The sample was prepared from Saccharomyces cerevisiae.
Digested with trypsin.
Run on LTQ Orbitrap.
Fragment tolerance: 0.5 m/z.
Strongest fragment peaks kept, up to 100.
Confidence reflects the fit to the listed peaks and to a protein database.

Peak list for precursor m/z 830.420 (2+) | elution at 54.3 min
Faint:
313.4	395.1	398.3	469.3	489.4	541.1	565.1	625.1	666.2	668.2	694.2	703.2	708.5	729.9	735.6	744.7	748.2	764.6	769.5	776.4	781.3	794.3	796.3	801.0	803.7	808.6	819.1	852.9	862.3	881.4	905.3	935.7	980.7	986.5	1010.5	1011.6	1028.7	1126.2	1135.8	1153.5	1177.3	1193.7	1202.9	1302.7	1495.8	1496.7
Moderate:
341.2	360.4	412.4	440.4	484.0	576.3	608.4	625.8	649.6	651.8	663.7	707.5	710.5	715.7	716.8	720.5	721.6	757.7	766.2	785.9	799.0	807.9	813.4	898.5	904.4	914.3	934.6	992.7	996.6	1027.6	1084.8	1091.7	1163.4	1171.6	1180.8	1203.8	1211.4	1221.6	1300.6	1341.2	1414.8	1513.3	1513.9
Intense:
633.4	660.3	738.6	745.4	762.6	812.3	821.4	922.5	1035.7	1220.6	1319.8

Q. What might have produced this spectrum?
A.
- VAGIVGQLC[+57.0215]EGSENVK (99%)

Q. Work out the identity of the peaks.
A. 1220.6 (y_11), 922.5 (y_8), 1319.8 (y_12), 821.4 (precursor-H2O++), 1035.7 (y_9), 738.6 (b_8), 762.6 (y_7), 660.3 (y_12++), 745.4 (y_7-NH3 or y_14++), 633.4 (y_6), 1513.9 (b_15), 341.2 (b_4), 898.5 (b_9), 1027.6 (b_10), 576.3 (y_5), 1163.4 (y_10), 1084.8 (b_11), 721.6 (b_8-NH3), 1171.6 (b_12), 440.4 (b_5), 1300.6 (b_13), 360.4 (y_3), 720.5 (b_8-H2O), 412.4 (a_5), 904.4 (y_8-H2O), 608.4 (b_7-NH3), 1221.6 (y_11 isotope), 489.4 (y_4), 1302.7 (y_12-NH3), 313.4 (a_4), 1028.7 (b_10 isotope), 1495.8 (b_15-H2O), 905.3 (y_8-H2O isotope)

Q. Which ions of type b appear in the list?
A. b4, b5, b8, b9, b10, b11, b12, b13 and b15.

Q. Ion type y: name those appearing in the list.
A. y3, y4, y5, y6, y7, y8, y9, y10, y11 and y12.

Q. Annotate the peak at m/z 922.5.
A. Peak at m/z 922.5, assigned y_8: the last 8 residues (CEGSENVK), charge 1+.

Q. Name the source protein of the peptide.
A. Putative pyridoxal kinase BUD17 (BUD17, P53727), residues 99 to 114.